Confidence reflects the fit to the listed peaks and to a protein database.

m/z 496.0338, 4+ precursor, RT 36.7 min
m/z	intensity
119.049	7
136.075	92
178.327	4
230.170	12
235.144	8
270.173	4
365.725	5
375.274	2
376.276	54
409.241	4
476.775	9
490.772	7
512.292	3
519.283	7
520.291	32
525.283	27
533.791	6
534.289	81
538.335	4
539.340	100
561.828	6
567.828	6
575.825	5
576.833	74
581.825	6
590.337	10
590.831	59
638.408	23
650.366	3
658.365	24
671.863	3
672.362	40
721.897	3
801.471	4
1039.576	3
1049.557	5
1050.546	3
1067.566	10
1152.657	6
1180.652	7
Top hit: SRK[+229.1629]ESYSIYVYK[+229.1629]
Est. probability: 0.99
Alternatives: none found
Modified residues: a TMT 6/10/11-plex tag on K3 and a TMT 6/10/11-plex tag on K12; Theoretical neutral mass: 1980.1086 Da; Bonds covered: 8 of 11
Fragment ions:
- immonium Y, 136.075
- whole tag, 230.170
- y2(2+), 270.173
- b4(2+), 365.725
- y1, 376.276
- b5(2+), 409.241
- b6(2+), 490.772
- b7-H2O(2+), 525.283
- b7(2+), 534.289
- y2, 539.340
- b8-H2O(2+), 581.825
- b8(2+), 590.831
- y3, 638.408
- b9(2+), 672.362
- b10(2+), 721.897
- y4, 801.471
- a7, 1039.576
- b7-H2O, 1049.557
- b7-NH3, 1050.546
- b7, 1067.566
- a8, 1152.657
- b8, 1180.652

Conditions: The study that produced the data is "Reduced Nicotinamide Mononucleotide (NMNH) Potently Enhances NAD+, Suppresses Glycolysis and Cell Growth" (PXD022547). Organism of origin: Homo sapiens. The sample: material: cultured cells. The proteins underwent trypsin digestion. The spectra come from Orbitrap Fusion Lumos, and fragmentation was by HCD.